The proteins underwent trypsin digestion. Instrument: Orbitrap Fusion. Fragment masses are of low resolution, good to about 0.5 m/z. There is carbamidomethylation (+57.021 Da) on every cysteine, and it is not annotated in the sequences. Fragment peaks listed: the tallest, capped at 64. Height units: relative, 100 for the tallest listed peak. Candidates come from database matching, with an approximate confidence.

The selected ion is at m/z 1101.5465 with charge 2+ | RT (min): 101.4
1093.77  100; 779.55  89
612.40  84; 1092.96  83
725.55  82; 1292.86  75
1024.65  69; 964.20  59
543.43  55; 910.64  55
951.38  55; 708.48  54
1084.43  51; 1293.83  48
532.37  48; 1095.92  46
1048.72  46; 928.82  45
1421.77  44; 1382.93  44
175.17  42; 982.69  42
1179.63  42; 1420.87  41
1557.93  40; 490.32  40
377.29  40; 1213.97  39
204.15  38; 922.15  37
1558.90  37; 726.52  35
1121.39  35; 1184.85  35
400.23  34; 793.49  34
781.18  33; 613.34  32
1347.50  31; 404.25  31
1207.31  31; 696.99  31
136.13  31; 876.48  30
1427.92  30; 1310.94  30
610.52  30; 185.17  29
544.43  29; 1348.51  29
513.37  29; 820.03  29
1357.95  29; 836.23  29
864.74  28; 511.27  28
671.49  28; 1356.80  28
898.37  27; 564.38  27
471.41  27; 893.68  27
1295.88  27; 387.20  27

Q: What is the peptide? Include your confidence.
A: [Acetyl]-METQIHQLEQEAYTAVLR, 99%

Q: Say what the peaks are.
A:
175.17	y1
387.20	y3
793.49	y7
1179.63	y10
1292.86	y11
1420.87	y12
1557.93	y13
779.55	y13^2+
836.23	y14^2+
404.25	b3
532.37	b4
910.64	b7
893.68	b7-NH3
1092.96	prec-H2O^2+
136.13	Imm-Y
1293.83	y11 13C
1421.77	y12 13C
1558.90	y13 13C

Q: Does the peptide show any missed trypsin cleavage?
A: No site was missed.

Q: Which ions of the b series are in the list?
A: b3, b4 and b7.

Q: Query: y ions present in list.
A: y1, y3, y7, y10, y11, y12, y13 and y14.